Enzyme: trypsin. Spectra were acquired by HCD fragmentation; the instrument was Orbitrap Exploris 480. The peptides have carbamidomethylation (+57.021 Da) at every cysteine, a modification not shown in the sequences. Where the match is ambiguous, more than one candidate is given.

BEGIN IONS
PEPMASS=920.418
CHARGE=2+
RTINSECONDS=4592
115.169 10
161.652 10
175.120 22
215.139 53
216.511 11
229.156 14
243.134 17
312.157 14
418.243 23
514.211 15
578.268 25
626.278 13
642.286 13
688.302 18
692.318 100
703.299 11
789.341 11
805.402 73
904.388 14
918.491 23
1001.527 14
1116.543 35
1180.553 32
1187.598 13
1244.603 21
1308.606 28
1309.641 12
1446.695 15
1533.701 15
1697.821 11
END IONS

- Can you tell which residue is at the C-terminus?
  Arginine, i.e. R.

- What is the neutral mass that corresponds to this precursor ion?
  1838.821 Da, which is the difference m/z − 1.00728 multiplied by 2.

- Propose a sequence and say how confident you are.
  - ELSDSGADM[+15.9949]IINCSGVR | almost certain, 99%

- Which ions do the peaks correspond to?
  175.120 y1 | 215.139 a2 | 243.134 b2 | 312.157 b3-H2O | 418.243 y4 | 514.211 b5-H2O | 578.268 y5 | 692.318 y6 | 805.402 y7 | 918.491 y8 | 1001.527 y9-CH4SO | 1180.553 y10 | 1244.603 y12-CH4SO | 1308.606 y12 | 1533.701 y15-CH4SO

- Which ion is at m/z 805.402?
  The peak at m/z 805.402 is y7: the last 7 residues (INCSGVR), charge 1+.